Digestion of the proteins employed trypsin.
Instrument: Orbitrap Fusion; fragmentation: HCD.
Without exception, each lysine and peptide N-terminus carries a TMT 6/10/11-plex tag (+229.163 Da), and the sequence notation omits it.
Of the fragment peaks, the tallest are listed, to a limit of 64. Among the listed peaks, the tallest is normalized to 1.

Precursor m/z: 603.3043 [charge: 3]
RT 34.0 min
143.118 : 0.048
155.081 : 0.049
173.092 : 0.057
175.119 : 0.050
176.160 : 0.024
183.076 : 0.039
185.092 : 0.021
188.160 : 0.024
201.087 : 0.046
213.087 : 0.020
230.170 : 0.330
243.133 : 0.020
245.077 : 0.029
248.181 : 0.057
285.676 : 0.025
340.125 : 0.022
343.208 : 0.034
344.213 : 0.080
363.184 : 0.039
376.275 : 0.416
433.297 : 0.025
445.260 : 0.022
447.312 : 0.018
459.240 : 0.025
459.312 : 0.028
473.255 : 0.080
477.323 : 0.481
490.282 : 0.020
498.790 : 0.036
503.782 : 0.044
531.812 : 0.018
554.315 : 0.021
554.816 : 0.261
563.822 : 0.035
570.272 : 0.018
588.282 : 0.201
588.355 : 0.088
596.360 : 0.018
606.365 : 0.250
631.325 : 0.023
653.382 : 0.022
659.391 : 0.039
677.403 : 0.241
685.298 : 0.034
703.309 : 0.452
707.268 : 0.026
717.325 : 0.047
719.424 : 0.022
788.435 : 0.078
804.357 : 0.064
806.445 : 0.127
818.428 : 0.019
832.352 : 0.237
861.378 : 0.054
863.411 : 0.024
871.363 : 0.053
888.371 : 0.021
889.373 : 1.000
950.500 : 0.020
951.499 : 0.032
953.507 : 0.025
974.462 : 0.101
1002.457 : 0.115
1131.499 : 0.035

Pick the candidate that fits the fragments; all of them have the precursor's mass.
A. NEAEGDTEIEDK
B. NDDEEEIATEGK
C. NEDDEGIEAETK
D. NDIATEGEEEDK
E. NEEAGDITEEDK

Answer: C
Per candidate, the matched b and y ions number 3 for A, 6 for B, 13 for C, 3 for D and 3 for E.

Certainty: 0.99
Labelled peaks: 376.275 is y1+; 477.323 is y2+; 606.365 is y3+; 677.403 is y4+; 806.445 is y5+; 344.213 is b1+; 473.255 is b2+; 588.282 is b3+; 703.309 is b4+; 832.352 is b5+; 889.373 is b6+; 1002.457 is b7+; 1131.499 is b8+; 459.312 is y2-H2O+; 588.355 is y3-H2O+; 659.391 is y4-H2O+; 788.435 is y5-H2O+; 570.272 is b3-H2O+; 685.298 is b4-H2O+; 871.363 is b6-H2O+; 445.260 is a2+; 804.357 is a5+; 861.378 is a6+; 974.462 is a7+; 173.092 is internal EA-CO; 183.076 is internal EA-H2O; 201.087 is internal EA; 243.133 is internal IE; 245.077 is internal ED; 230.170 is whole tag